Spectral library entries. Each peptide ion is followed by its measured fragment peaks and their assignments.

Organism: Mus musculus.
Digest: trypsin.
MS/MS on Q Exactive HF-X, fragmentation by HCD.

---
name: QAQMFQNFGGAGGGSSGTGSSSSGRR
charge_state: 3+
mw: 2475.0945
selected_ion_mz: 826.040
mz_array: [172.11,175.12,182.09,183.08,200.10,243.11,251.12,260.11,276.13,283.14,310.15,311.13,328.16,349.15,366.18,407.17,441.19,442.17,459.20,476.24,519.75,588.26,589.25,591.78,606.27,620.29,648.80,684.31,712.83,741.34,754.00,820.03,871.89,927.41,935.92,1009.46,1074.98,1130.50,1139.01,1279.57]
intensity_array: [14,8,19,8,21,3,3,4,5,3,10,74,27,5,14,5,5,24,5,3,3,3,9,3,3,4,16,6,13,65,8,100,73,29,66,88,54,14,41,3]
annotation: ["a2","y1","b2-H2O","b2-NH3","b2","QN internal",null,"QM internal","FQ internal",null,"b3-H2O","b3-NH3","b3",null,null,"QMF internal","b4-H2O","b4-NH3","b4","y10++","y11++","b5-H2O","b5-NH3","y13++","b5","y14++","y15++","y16++","y17++","y18++",null,"precursor-H2O+++","y20++","y21-NH3++","y21++","y22++","y23++","y24-NH3++","y24++","y15-NH3"]
Reliability: 0.99

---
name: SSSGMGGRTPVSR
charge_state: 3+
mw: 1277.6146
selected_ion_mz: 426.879
mz_array: [129.07,129.10,145.10,147.08,173.09,175.12,221.13,223.15,227.14,251.15,266.16,284.17,303.18,304.68,361.22,366.69,370.22,398.28,415.24,431.24,480.76,509.27,527.29,552.78,578.30,626.36,679.35,689.35,724.40,732.38,739.45,750.37,755.40,812.44]
intensity_array: [27,34,100,50,55,38,18,5,19,7,11,18,13,5,7,6,9,16,28,35,14,40,17,92,43,21,78,7,4,3,5,7,2,6]
annotation: [null,null,null,"a2",null,"y1","y4-NH3++",null,null,null,null,null,null,null,"y3",null,null,null,"y8++",null,"y9++","y10++",null,"y11++",null,null,null,null,null,null,null,null,null,"y8-NH3"]
Reliability: 0.99

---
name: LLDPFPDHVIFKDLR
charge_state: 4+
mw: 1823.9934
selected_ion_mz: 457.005
mz_array: [129.10,173.13,175.12,183.11,185.09,199.18,201.12,213.09,217.13,227.18,245.13,288.20,300.29,342.20,347.17,350.15,360.16,372.23,403.23,421.22,449.21,514.31,531.32,562.30,594.26,596.28,620.34,678.39,693.88,700.34,709.37,742.40,791.48,890.54,934.47,943.56,952.49,1027.59,1154.84,1239.68]
intensity_array: [17,19,13,7,25,68,15,22,49,16,15,100,4,7,5,16,4,4,9,5,15,15,14,5,5,4,41,27,14,6,6,6,41,15,5,6,11,5,3,3]
annotation: [null,null,"y1",null,"DP-CO internal","a2",null,"DP internal","PF-CO internal","b2","PF internal","y2",null,"b3",null,"PDH internal","DPF internal",null,"y3",null,"PDHV internal","y8++","y4","PDHVI internal","PFPDH internal",null,"y10++","y5","y11++",null,"PDHVIF internal","y12++","y6","y7",null,null,null,"y8",null,"y10"]
Reliability: 0.99